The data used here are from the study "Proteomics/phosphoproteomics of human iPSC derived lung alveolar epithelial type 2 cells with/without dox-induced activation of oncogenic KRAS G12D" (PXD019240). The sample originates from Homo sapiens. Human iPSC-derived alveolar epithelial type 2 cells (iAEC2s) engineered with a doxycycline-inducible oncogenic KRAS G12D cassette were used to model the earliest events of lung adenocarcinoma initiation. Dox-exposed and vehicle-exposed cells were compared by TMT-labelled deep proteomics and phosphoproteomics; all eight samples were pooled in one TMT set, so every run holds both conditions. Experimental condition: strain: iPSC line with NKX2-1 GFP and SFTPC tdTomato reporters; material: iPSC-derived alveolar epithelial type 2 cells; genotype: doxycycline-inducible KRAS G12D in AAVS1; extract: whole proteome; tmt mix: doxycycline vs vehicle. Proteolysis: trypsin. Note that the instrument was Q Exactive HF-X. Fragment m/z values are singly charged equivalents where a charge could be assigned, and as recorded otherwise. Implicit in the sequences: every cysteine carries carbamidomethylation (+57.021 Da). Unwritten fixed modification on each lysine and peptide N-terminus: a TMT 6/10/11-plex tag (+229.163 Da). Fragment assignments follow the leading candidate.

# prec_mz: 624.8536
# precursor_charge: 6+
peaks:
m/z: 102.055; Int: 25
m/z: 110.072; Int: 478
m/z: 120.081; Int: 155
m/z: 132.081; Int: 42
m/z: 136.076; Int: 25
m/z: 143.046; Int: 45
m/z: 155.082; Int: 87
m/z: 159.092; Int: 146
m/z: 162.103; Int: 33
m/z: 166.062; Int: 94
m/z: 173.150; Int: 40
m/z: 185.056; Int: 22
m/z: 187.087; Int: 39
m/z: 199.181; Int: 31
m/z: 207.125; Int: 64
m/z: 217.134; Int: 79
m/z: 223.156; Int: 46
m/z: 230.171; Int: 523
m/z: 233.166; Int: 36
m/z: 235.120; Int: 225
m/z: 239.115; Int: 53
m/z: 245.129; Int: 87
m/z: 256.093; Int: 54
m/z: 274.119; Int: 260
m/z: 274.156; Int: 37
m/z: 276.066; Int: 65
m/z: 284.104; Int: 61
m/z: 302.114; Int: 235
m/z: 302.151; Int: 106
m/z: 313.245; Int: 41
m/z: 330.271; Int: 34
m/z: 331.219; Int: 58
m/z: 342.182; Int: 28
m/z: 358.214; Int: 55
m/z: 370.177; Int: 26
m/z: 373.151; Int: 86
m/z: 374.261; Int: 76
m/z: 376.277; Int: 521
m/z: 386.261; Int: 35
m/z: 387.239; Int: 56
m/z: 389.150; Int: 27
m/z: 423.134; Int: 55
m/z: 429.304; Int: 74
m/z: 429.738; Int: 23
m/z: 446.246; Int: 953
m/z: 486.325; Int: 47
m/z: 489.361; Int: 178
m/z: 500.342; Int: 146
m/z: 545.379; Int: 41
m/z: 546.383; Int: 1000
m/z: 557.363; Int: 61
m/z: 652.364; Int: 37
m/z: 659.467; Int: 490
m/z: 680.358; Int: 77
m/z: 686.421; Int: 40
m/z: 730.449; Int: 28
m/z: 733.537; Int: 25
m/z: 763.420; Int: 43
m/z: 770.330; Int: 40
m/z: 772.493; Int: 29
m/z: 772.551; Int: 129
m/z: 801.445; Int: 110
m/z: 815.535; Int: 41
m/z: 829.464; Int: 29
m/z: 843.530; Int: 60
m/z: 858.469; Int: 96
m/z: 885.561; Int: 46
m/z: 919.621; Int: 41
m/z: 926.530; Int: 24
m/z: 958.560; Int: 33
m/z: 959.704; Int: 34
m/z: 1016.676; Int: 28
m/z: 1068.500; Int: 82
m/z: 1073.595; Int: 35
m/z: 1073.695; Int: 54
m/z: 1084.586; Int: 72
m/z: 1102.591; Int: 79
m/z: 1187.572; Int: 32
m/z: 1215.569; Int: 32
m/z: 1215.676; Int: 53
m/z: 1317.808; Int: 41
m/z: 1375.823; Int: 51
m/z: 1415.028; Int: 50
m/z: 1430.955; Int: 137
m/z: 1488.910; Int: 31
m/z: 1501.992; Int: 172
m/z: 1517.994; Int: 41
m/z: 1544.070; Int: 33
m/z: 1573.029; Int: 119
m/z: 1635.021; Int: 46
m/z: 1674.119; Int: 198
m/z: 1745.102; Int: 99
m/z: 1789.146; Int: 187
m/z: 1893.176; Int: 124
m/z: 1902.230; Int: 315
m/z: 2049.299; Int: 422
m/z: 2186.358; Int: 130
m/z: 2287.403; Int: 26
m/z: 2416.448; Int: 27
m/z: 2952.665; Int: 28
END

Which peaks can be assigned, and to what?
y1	376.277
y2	733.537
y4	959.704
y8	1674.119
y9	1789.146
y10	1902.230
y11	2049.299
y12	2186.358
y13	2287.403
y14	2416.448
b1	331.219
b2	446.246
b4	680.358
b7	1068.500
b8	1215.569
a4	652.364
a8	1187.572
LCD internal	389.150
CDF internal	423.134
PHLCDF internal	770.330
immonium E	102.055
immonium H	110.072
immonium F	120.081
cleaved tag	230.171

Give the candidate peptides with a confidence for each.
1. TDPHLCDFLETHFLDEEVKLIKK	99%

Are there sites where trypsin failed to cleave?
2, on the C-terminal side of K19 and K22.